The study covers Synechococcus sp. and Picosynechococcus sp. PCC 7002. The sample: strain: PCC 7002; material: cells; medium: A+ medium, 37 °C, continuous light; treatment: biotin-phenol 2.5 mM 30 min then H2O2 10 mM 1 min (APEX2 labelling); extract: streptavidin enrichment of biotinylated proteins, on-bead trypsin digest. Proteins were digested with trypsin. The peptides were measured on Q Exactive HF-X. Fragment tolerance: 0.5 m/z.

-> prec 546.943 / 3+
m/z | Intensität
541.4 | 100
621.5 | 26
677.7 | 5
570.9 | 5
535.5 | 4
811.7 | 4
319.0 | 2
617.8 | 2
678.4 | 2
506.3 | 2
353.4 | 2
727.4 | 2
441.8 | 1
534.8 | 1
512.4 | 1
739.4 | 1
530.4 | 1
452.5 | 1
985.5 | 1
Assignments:
  319.0 y5++
  541.4 prec-H2O+++
  570.9 y9++
  621.5 y10++
  677.7 y11++
Leading candidate: QGVITEEMDYVAKR
Reliability: secure
Modifications: none
Elemental formula: C70H115N19O24S
Monoisotopic mass: 1637.8083 Da
Intensity explained: 85%
Bonds covered: 4 of 13
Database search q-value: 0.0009
Order taken from the database: Q1-V3, E6-D9, Y10-R14